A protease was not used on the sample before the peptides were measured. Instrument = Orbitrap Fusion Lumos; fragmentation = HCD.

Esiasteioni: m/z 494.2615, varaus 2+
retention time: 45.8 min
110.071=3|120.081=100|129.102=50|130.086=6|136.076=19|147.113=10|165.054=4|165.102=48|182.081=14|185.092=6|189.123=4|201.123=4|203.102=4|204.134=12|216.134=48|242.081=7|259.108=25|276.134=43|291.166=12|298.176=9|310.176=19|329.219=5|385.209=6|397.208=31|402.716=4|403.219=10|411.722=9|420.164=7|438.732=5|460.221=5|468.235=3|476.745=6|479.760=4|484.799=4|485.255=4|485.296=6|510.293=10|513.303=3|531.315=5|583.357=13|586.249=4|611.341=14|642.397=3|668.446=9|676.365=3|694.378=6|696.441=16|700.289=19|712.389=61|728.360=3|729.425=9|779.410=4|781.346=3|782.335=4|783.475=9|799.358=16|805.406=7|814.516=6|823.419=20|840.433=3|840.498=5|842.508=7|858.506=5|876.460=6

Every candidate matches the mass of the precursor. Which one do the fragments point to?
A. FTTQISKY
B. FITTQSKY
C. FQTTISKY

Answer: C

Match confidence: firm, 99%
Fragment assignments: y1 +Y = 182.081, y2 +K = 310.176, y3 +S = 397.208, y4 +I = 510.293, y5 +T = 611.341, y6 +T = 712.389, b2 +FQ = 276.134, y6-H2O = 694.378, y7-NH3 = 823.419, y7-H2O++ = 411.722, b2-NH3 = 259.108, b4-H2O = 460.221, precursor-H2O++ = 485.255, internal-TT-H2O = 185.092, internal-IS = 201.123, internal-TT = 203.102, internal-SK = 216.134, internal-ISK = 329.219, internal-TTIS = 403.219, immonium F = 120.081, immonium Y = 136.076